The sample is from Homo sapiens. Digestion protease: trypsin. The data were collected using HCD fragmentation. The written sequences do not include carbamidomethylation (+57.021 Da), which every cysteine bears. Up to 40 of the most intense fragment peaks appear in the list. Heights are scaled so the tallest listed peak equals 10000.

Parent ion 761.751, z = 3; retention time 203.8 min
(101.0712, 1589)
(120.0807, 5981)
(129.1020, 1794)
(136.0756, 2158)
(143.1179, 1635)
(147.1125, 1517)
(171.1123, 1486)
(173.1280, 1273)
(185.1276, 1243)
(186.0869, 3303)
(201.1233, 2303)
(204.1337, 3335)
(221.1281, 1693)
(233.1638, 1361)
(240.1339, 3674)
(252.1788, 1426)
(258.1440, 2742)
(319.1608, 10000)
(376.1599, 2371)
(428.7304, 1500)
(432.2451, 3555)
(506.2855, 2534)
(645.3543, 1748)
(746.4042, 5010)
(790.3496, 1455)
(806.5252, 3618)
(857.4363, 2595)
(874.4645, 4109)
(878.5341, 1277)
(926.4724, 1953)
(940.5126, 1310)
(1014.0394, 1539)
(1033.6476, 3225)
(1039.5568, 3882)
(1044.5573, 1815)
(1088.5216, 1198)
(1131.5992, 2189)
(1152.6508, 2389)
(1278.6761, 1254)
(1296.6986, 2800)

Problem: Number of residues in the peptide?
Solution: Number of residues: 22.

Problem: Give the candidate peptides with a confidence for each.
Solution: {"GSLFLVDHGILSGIQTNVIN[Deamidated]GK": 0.99}

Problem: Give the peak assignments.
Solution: y1 +K at 147.11, y2 +G at 204.13, y3 +N[Deamidated] at 319.16, y4 +I at 432.25, y6 +NV at 645.35, y7 +T at 746.40, y8 +Q at 874.46, y10 +GI at 1044.56, y11 +S at 1131.60, b3 +GSL at 258.14, b9 at 926.47, b10 +I at 1039.56, b11 +L at 1152.65, b13 +SG at 1296.70, y1-H2O at 129.10, y8-NH3 at 857.44, y8-H2O++ at 428.73, b3-H2O at 240.13, b13-H2O at 1278.68, internal-GI-CO at 143.12, internal-GI at 171.11, internal-SL-CO at 173.13, internal-SL at 201.12, Q immonium at 101.07, F immonium at 120.08

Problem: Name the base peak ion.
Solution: The peak at m/z 319.1608 is the ion y3, which here means the last 3 residues (NGK), charge 1+.